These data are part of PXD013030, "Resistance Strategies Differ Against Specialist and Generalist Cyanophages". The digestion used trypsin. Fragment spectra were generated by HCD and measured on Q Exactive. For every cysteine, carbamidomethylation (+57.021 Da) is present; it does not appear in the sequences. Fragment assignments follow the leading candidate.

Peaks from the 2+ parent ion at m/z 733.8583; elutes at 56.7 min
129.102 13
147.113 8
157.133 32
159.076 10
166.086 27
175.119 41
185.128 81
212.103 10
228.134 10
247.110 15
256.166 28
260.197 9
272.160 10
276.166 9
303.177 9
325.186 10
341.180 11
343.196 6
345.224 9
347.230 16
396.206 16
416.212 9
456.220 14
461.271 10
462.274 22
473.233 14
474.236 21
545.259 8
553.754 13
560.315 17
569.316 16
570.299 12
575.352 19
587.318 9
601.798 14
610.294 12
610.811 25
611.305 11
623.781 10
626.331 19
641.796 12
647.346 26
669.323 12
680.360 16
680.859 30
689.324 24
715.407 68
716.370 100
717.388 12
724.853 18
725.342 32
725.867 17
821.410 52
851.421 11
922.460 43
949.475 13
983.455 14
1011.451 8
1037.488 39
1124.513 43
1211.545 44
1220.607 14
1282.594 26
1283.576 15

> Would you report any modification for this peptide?
Negative.

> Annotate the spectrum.
716.370 (y7-H2O), 185.128 (b2), 821.410 (y8), 1211.545 (y12), 922.460 (y9), 1124.513 (y11), 175.119 (y1), 1037.488 (y10), 725.342 (precursor-NH3 2+), 157.133 (a2), 256.166 (b3), 647.346 (y6), 1282.594 (y13), 724.853 (precursor-H2O 2+), 560.315 (y5), 553.754 (y11-H2O 2+), 641.796 (y13 2+), 325.186 (b4-H2O), 159.076 (internal AS), 303.177 (y2), 545.259 (b6), 343.196 (b4)

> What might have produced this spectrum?
LAASSDTSSSSGLQR
Est. probability: 0.99

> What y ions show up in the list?
y1, y2, y5, y6, y8, y9, y10, y11, y12 and y13.

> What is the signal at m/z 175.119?
The ion at m/z 175.119 is y1, corresponding to the last residue (R), charge 1+.

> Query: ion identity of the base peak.
The peak at m/z 716.370 is assigned to y7-H2O, which represents the last 7 residues (SSSGLQR), charge 1+ after loss of water.

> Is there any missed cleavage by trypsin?
Zero.